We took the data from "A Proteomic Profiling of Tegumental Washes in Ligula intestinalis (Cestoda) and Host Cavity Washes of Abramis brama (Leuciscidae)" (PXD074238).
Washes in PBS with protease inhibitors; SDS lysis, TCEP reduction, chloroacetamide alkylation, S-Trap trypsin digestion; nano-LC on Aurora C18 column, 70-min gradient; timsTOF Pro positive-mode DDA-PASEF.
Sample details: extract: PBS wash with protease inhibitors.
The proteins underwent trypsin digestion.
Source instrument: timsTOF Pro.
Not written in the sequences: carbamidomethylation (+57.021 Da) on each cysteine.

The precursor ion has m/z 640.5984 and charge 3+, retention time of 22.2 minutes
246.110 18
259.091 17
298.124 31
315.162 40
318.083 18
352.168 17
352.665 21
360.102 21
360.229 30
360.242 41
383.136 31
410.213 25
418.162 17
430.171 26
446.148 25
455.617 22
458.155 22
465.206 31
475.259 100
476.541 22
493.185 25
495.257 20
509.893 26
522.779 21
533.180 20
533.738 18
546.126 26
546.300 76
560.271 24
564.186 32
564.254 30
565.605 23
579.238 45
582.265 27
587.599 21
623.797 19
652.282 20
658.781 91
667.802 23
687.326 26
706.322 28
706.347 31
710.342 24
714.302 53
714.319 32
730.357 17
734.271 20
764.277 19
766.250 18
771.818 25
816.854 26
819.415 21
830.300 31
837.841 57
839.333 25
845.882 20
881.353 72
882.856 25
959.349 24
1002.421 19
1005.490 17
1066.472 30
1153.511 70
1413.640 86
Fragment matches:
  360.24 y3 +GRK
  475.26 y4 +N(deam)
  546.30 y5 +A
  706.32 y6 +C
  819.42 y7 +L
  410.21 y7++
  1066.47 y9 +SC
  533.74 y9++
  1153.51 y10 +S
  658.78 y11++ +Y
  837.84 y14++ +DDQ
  881.35 y15++ +S
  246.11 b3 +ASS
  714.30 y12-NH3++
  771.82 y13-NH3++
  458.16 b5-H2O
  446.15 int SDDQ
Best hit: ASSDDQYSSCLCAN(deam)GRK - 0.98
Modifications: deamidation on N14
Calculated monoisotopic mass: 1918.7785 Da
Precursor mass error: -2.7 ppm
Intensity explained: 39%
Bond coverage: 10 of 16
Measured neutral mass: 1918.773 Da
Residues the ladder does not order: A1-S2, D4-Q6, S9-C10, G15-K17